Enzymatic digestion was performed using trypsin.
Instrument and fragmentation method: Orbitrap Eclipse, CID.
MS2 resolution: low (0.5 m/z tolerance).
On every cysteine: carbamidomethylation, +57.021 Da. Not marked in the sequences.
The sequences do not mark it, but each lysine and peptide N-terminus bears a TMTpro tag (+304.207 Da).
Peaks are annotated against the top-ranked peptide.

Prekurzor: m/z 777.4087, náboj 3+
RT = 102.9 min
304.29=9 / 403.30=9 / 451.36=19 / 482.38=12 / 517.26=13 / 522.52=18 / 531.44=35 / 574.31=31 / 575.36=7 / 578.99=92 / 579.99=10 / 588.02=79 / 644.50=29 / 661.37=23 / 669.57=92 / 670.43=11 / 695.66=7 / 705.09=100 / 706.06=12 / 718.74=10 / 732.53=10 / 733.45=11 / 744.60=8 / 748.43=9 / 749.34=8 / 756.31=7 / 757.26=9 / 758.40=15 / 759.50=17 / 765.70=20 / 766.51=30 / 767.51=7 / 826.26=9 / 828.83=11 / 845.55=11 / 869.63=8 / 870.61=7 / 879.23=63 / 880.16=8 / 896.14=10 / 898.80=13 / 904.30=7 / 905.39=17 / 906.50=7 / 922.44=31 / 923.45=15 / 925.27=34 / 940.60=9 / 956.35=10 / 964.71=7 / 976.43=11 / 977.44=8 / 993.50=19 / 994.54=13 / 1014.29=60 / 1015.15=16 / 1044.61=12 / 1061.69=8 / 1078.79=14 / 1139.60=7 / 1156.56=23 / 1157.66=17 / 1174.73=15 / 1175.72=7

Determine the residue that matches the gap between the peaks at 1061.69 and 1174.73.
The residue matching the gap of 113.04 is leucine or isoleucine (L/I), residue mass 113.08.

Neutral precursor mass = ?
(m/z − 1.00728) × 3 = 2329.204 Da.

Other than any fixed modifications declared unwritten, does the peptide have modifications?
None.

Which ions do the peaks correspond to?
| m/z | ion |
|---|---|
| 304.29 | y2 +ER |
| 403.30 | y3 +V |
| 517.26 | y4 +N |
| 574.31 | y5 +G |
| 661.37 | y6 +S |
| 922.44 | y8 +FN |
| 993.50 | y9 +A |
| 1156.56 | y10 +Y |
| 578.99 | y10^2+ |
| 732.53 | b3 +QWL |
| 845.55 | b4 +I |
| 1061.69 | b6 +DT |
| 531.44 | b6^2+ |
| 1174.73 | b7 +L |
| 588.02 | b7^2+ |
| 669.57 | b8^2+ +Y |
| 705.09 | b9^2+ +A |
| 879.23 | b12^2+ +FNS |
| 964.71 | b14^2+ +GN |
| 1014.29 | b15^2+ +V |
| 1078.79 | b16^2+ +E |
| 758.40 | y7-NH3 |
| 905.39 | y8-NH3 |
| 976.43 | y9-NH3 |
| 1139.60 | y10-NH3 |
| 940.60 | y16-H2O^2+ |
| 1044.61 | b6-NH3 |
| 575.36 | y5 isotope |
| 906.50 | y8-NH3 isotope |
| 923.45 | y8 isotope |
| 977.44 | y9-NH3 isotope |
| 994.54 | y9 isotope |
| 1175.72 | b7 isotope |

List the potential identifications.
QWLIDTLYAFNSGNVER [high]

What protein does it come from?
26S proteasome non-ATPase regulatory subunit 13 (PSMD13, Q9UNM6), residues 231 to 247.

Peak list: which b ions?
b3, b4, b6, b7, b8, b9, b12, b14, b15 and b16.

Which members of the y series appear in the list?
y2, y3, y4, y5, y6, y8, y9 and y10.

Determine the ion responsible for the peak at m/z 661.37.
At m/z 661.37 the ion is y6, which denotes the last 6 residues (SGNVER), charge 1+.